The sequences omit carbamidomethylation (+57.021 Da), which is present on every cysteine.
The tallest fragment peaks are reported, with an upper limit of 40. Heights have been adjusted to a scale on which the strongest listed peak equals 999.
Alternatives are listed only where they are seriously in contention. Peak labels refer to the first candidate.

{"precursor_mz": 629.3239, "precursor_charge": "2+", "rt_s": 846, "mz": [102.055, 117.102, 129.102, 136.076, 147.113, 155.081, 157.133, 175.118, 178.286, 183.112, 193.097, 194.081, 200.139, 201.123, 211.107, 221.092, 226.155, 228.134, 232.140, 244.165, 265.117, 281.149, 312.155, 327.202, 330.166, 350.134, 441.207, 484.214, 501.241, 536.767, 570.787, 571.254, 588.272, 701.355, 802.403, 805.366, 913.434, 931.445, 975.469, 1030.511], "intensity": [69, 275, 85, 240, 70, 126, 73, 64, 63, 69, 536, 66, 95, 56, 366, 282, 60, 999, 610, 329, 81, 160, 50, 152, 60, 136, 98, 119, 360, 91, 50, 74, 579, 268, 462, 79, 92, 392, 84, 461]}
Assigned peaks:
b2	228.134
y2	232.140
y6	588.272
y8	802.403
y10	1030.511
y9	931.445
b2-NH3	211.107
y5	501.241
y7	701.355
b3	327.202
PG internal	155.081
y5-NH3	484.214
a2	200.139
y9-H2O	913.434
IS-H2O internal	183.112
immonium E	102.055
y1	175.118
VET internal	330.166
IS internal	201.123
y11-H2O^2+	570.787
VET-H2O internal	312.155
Call: VQVETISPGDGR (prob. 99%)
PTMs: none | Elemental formula: C52H88N16O20 | Mass error: -2.3 ppm | Cleavages seen: 8 of 11 | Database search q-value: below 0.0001 | Neutral mass: 1256.633 Da | Termini: one end was not made by the enzyme | Residues whose order the peaks leave open: V1-Q2, P8-D10

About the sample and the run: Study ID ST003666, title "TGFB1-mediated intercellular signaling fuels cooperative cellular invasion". Sample organism: Homo sapiens. The protease used was trypsin. MS instrument: Thermo Orbitrap Fusion Lumos Tribrid | fragmentation: HCD.